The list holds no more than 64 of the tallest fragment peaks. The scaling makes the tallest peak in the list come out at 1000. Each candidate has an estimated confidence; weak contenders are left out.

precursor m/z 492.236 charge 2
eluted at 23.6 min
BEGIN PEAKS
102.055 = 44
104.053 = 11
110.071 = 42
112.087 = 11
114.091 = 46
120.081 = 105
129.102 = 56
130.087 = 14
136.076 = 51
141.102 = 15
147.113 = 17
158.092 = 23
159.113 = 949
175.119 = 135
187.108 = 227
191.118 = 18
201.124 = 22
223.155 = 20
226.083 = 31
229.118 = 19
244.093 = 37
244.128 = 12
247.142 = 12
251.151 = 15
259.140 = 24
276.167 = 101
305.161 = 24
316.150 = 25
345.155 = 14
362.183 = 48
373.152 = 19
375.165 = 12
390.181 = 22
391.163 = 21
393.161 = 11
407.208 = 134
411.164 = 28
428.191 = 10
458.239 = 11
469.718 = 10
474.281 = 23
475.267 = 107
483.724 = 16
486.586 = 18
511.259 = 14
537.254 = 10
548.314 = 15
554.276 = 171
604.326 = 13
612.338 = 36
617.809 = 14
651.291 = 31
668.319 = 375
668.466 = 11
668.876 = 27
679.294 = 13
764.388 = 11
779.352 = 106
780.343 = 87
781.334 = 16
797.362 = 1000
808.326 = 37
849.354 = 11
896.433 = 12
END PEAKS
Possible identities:
1. SVENFMTR	0.99
Modified residues: none
Explained intensity: 82%
Backbone bonds with an ion: 7 of 7
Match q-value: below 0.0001
Organism: Cellulophaga lytica
Precursor neutral mass: 982.457 Da
Residues the ladder does not order: none
Peak identities: 102.055 is immonium E, 104.053 is immonium M, 112.087 is immonium R-NH3, 120.081 is immonium F, 158.092 is y1-NH3, 159.113 is a2, 175.119 is y1, 187.108 is b2, 201.124 is int. VE-CO, 226.083 is int. EN-H2O, 229.118 is int. VE, 244.093 is int. EN, 259.140 is y2-NH3, 276.167 is y2, 316.150 is b3, 373.152 is int. ENF-H2O, 390.181 is y3-NH3, 391.163 is int. ENF, 393.161 is int. NFM, 407.208 is y3, 483.724 is parent-NH3 2+, 537.254 is y4-NH3, 554.276 is y4, 651.291 is y5-NH3, 668.319 is y5, 779.352 is y6-H2O, 780.343 is y6-NH3, 797.362 is y6, 896.433 is y7

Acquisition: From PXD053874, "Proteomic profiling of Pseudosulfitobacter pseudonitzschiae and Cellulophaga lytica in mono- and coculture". Species listed for the study: Cellulophaga lytica and Pseudosulfitobacter pseudonitzschiae. Digestion of the proteins employed trypsin. Fragmentation by HCD; spectra measured on Orbitrap Exploris 480.